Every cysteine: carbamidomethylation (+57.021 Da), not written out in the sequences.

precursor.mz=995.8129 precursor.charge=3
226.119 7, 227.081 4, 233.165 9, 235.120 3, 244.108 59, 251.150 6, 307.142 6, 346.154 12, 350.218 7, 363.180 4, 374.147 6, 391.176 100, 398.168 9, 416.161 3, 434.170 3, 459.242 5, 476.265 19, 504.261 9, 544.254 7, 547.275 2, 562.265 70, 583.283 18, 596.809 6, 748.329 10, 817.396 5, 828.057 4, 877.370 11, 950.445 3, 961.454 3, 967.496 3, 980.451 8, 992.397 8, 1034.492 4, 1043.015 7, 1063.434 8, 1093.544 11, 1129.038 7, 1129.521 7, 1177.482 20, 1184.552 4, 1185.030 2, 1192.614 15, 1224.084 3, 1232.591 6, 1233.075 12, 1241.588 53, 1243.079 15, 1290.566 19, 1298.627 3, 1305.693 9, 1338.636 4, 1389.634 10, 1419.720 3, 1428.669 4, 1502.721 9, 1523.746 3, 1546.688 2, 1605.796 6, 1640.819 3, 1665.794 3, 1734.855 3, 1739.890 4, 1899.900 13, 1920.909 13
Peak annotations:
| m/z | ion |
|---|---|
| 307.142 | y2 |
| 562.265 | y5 |
| 346.154 | y6++ |
| 748.329 | y7 |
| 877.370 | y8 |
| 992.397 | y9 |
| 1063.434 | y10 |
| 1177.482 | y11 |
| 1290.566 | y12 |
| 1389.634 | y13 |
| 1502.721 | y14 |
| 1665.794 | y15 |
| 1899.900 | y17 |
| 950.445 | y17++ |
| 1043.015 | y19++ |
| 1129.038 | y21++ |
| 1241.588 | y23++ |
| 244.108 | b2 |
| 391.176 | b3 |
| 504.261 | b4 |
| 544.254 | y5-H2O |
| 1034.492 | y19-NH3++ |
| 1184.552 | y22-NH3++ |
| 1232.591 | y23-H2O++ |
| 1233.075 | y23-NH3++ |
| 363.180 | a3 |
| 476.265 | a4 |
| 226.119 | int(PQ) |
| 235.120 | int(PH) |
| 398.168 | int(PQGD) |
| 416.161 | int(PGTC) |
| 583.283 | int(PQGDGK) |
Call: WGFIPQGDGKPHYLVINADEGEPGTCK
Posterior probability: 0.99
Close rivals: none
Mods: only the fixed ones; Calculated monoisotopic mass: 2984.4127 Da; Share of listed intensity explained: 75%; Protein match: NADH-quinone oxidoreductase subunit F (nuoF, Q0RRW3); Protein's organism: Frankia alni; Observed mass: 2984.417 Da

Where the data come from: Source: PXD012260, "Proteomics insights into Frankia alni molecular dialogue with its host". Taxon: Frankia alni ACN14a. Sample details: strain: ACN14a. The proteins had been digested by trypsin. These spectra were measured on Q Exactive.